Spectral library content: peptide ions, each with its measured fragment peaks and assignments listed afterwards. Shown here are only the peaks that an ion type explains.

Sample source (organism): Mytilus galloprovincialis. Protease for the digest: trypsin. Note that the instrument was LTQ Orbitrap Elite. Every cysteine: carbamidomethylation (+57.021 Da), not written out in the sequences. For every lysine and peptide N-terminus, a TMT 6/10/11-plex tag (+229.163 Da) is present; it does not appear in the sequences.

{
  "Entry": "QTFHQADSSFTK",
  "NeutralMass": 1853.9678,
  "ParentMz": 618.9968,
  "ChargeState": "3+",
  "masses": [606.344, 110.071, 459.276, 743.404, 230.170, 477.323, 578.349, 715.407, 984.519, 376.275, 798.454, 624.391, 913.481, 358.228, 120.081, 711.424, 101.071, 588.333, 1112.575, 431.281, 1095.548, 871.461, 266.125, 441.265, 172.108, 452.187, 436.234, 529.265, 257.139, 285.135, 315.129, 780.445, 200.102],
  "heights": [100, 81, 45, 38, 34, 33, 29, 26, 24, 24, 23, 22, 21, 19, 19, 19, 14, 10, 7, 5, 5, 4, 3, 3, 3, 3, 2, 2, 2, 2, 2, 2, 1],
  "annotation": ["b3", "Imm-H", "b2", "b4", "whole tag", "y2", "a3", "a4", "y7", "y1", "y5", "y3", "y6", "b1", "Imm-F", "y4", "Imm-Q", "b3-H2O", "y8", "a2", "y8-NH3", "b5", "internal-HQ", "b2-H2O", "internal-QA-CO", "internal-HQAD", "b5++", "b7++", "internal-FH-CO", "internal-FH", "internal-QAD", "y5-H2O", "internal-QA"]
}
How sure: 0.99

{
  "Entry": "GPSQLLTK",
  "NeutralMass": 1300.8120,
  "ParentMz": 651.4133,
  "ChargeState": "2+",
  "masses": [230.170, 712.419, 599.334, 825.502, 590.407, 1301.823, 376.275, 477.323, 684.422, 571.340, 287.191, 1015.633, 703.493, 926.549, 797.507, 831.549, 313.151, 471.277, 259.196, 295.140, 900.570],
  "heights": [100, 45, 42, 40, 39, 35, 32, 29, 24, 21, 20, 18, 17, 14, 10, 10, 10, 10, 10, 6, 4],
  "annotation": ["whole tag", "b5", "b4", "b6", "y3", "parent", "y1", "y2", "a5", "a4", "b1", "y7", "y4", "b7", "a6", "y5", "internal-PSQ", "b3", "a1", "internal-PSQ-H2O", "y6-H2O"]
}
How sure: 0.99